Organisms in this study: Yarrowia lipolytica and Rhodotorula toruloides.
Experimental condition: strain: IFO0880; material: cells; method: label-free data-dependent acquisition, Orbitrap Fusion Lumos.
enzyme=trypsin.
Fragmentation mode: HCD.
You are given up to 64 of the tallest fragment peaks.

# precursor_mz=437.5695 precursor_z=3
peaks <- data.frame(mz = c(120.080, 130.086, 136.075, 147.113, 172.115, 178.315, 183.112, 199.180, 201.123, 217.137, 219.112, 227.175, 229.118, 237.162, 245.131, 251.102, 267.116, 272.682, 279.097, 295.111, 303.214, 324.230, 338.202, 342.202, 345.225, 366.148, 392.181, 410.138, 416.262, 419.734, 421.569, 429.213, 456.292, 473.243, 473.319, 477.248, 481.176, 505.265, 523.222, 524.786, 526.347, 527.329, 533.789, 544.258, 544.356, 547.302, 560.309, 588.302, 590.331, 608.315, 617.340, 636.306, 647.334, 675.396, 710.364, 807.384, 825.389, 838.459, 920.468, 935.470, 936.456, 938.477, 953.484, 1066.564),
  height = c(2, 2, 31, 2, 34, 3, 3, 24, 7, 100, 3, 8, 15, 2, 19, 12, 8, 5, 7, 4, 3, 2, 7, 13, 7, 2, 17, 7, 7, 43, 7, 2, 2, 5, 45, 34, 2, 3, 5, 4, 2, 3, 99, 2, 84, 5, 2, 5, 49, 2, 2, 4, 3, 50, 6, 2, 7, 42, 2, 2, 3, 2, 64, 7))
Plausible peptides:
* MLLDYMAGLRK (prob. 0.99)
Calculated monoisotopic mass: 1309.6886 Da
Share of listed intensity explained: 88%
Bond coverage: 9 of 10
Measured neutral mass: 1309.687 Da
Order taken from the database: G8-L9
Fragment matches: 147.113 [y1], 303.214 [y2], 473.319 [y4], 237.162 [y4++], 544.356 [y5], 272.682 [y5++], 675.396 [y6], 338.202 [y6++], 838.459 [y7], 419.734 [y7++], 953.484 [y8], 477.248 [y8++], 1066.564 [y9], 533.789 [y9++], 590.331 [y10++], 245.131 [b2], 473.243 [b4], 636.306 [b5], 130.086 [y1-NH3], 456.292 [y4-NH3], 527.329 [y5-NH3], 935.470 [y8-H2O], 936.456 [y8-NH3], 524.786 [y9-H2O++], 217.137 [a2], 608.315 [a5], 199.180 [LL-CO internal], 201.123 [LD-CO internal], 227.175 [LL internal], 229.118 [LD internal], 251.102 [DY-CO internal], 267.116 [YM-CO internal], 279.097 [DY internal], 295.111 [YM internal], 342.202 [LLD internal], 366.148 [YMA internal], 392.181 [LDY internal], 410.138 [DYM internal], 481.176 [DYMA internal], 505.265 [LLDY internal], 523.222 [LDYM internal], 136.075 [imm Y]